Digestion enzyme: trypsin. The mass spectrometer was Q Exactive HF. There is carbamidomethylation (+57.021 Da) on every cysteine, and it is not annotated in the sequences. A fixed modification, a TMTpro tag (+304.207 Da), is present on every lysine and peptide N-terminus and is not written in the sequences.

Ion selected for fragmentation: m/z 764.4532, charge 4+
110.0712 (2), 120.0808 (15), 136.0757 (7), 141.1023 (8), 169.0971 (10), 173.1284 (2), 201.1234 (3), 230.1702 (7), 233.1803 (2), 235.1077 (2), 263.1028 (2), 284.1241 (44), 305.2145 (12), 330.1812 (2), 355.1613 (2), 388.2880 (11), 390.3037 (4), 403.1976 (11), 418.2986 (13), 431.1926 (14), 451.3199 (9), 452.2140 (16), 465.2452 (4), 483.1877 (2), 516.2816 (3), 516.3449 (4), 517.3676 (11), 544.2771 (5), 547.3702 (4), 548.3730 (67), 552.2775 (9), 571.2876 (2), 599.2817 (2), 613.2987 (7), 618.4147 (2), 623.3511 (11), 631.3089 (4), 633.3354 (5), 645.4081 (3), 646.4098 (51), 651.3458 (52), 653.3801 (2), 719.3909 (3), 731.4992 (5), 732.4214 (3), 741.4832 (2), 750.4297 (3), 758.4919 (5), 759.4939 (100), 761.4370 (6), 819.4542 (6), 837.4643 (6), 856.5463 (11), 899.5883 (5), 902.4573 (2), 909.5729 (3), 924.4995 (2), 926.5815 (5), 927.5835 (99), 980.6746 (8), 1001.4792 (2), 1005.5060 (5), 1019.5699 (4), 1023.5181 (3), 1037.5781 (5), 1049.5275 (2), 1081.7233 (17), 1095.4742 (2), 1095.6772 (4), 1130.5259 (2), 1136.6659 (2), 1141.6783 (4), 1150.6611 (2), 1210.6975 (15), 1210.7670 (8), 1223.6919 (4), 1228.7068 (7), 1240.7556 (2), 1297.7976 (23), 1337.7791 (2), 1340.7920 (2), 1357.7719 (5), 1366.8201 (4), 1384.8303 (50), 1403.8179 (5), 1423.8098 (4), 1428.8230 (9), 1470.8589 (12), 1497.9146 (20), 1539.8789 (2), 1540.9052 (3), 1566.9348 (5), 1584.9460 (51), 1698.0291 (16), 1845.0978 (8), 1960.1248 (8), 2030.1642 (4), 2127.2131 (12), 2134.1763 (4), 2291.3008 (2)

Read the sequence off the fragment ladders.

For the precursor at m/z 764.4532 in charge state 4+, the neutral mass is 3053.784 Da.

The y-ion series, read from the C-terminus, with a start of 19.018 (water plus a proton):
y1 451.3199: +432.3021 = K(+304.21)
y2 548.3730: +97.0531 = P
y3 980.6746: +432.3016 = K(+304.21)
y4 1081.7233: +101.0487 = T
y5 1210.7670: +129.0437 = E
y6 1297.7976: +87.0306 = S
y7 1384.8303: +87.0327 = S
y8 1497.9146: +113.0843 = L/I
y9 1584.9460: +87.0314 = S
y10 1698.0291: +113.0831 = L/I
y11 1845.0978: +147.0687 = F
y12 1960.1248: +115.0270 = D
From the final y ion to the whole peptide (MH+): 1094.67 = an unread stretch

Start at 1.007 (a proton) and follow the b series from the N-terminus:
b1 418.2986: +417.2913 = L/I with the terminal +304.21
b2 517.3676: +99.0690 = V
b3 646.4098: +129.0422 = E
b4 759.4939: +113.0841 = L/I
b5 856.5463: +97.0524 = P
b6 927.5835: +71.0372 = A
b8 1095.6772: +168.0937 = possibly A + P
b9 1210.6975: +115.0203 = D
b10 1357.7719: +147.0744 = F
b11 1470.8589: +113.0870 = L/I

Together the steps give LVELPA(168.0937 Da)DFLSLSSETKPK, with each open stretch written as its mass. Any L could be I.

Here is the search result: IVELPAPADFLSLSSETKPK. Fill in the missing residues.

PA weighs 168.090, for the gap of 168.0937.
Whole peptide: calculated 3053.783 Da, measured 3053.784.

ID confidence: 0.99
Matched peaks: {"Imm-F": 120.0808, "internal PA-CO": 141.1023, "internal PA": 169.0971, "internal LS-CO": 173.1284, "internal LS": 201.1234, "internal DF-CO": 235.1077, "internal DF": 263.1028, "internal PAD": 284.1241, "tag ion": 305.2145, "internal APAD": 355.1613, "a1": 390.3037, "b1": 418.2986, "internal PADF": 431.1926, "y1": 451.3199, "internal PAPAD": 452.2140, "b2": 517.3676, "internal PADFL": 544.2771, "y2": 548.3730, "internal PAPADF": 599.2817, "a3": 618.4147, "internal PADFLS": 631.3089, "b3": 646.4098, "a4": 731.4992, "b4-H2O": 741.4832, "internal SETK": 750.4297, "b4": 759.4939, "b5": 856.5463, "a6": 899.5883, "b6-H2O": 909.5729, "b6": 927.5835, "y3": 980.6746, "y4": 1081.7233, "b8": 1095.6772, "b9": 1210.6975, "y5": 1210.7670, "y6": 1297.7976, "b10": 1357.7719, "y7-H2O": 1366.8201, "y7": 1384.8303, "b11": 1470.8589, "y8": 1497.9146, "b12-H2O": 1539.8789, "y9-H2O": 1566.9348, "y9": 1584.9460, "y10": 1698.0291, "y11": 1845.0978, "y12": 1960.1248}